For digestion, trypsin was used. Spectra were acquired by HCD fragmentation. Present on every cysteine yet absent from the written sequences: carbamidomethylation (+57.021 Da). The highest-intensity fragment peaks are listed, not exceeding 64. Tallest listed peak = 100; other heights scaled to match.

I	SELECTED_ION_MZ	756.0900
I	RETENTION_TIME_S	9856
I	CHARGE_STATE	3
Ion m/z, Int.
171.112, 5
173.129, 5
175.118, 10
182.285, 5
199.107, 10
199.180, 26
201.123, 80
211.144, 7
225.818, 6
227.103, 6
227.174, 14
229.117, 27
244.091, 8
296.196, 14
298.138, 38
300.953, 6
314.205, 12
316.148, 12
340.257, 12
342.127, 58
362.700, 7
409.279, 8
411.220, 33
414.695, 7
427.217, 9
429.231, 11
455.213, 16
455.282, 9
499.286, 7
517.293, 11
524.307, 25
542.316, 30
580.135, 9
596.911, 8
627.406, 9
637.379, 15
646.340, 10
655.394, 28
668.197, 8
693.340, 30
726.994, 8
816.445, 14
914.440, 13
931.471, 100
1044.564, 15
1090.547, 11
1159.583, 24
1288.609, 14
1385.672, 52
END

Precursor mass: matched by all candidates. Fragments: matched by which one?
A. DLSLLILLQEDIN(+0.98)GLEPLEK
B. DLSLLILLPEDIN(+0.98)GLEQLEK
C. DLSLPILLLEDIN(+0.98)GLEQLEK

Select B (DLSLLILLPEDIN(+0.98)GLEQLEK).

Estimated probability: 90%
Labelled peaks: 171.112 internal GL; 199.107 internal PE-CO; 199.180 internal LL-CO; 201.123 a2; 211.144 internal LP; 227.103 internal PE; 227.174 internal LL; 229.117 b2; 296.196 internal LSL-H2O; 298.138 b3-H2O; 314.205 internal LSL; 316.148 b3; 340.257 internal LLI; 342.127 internal PED; 411.220 b4-H2O; 429.231 b4; 455.213 internal LPED; 499.286 y4-H2O; 517.293 y4; 524.307 b5-H2O; 542.316 b5; 627.406 a6; 637.379 b6-H2O; 646.340 y5; 655.394 b6; 693.340 y12 2+; 816.445 y7; 914.440 y8-NH3; 931.471 y8; 1044.564 y9; 1159.583 y10; 1288.609 y11; 1385.672 y12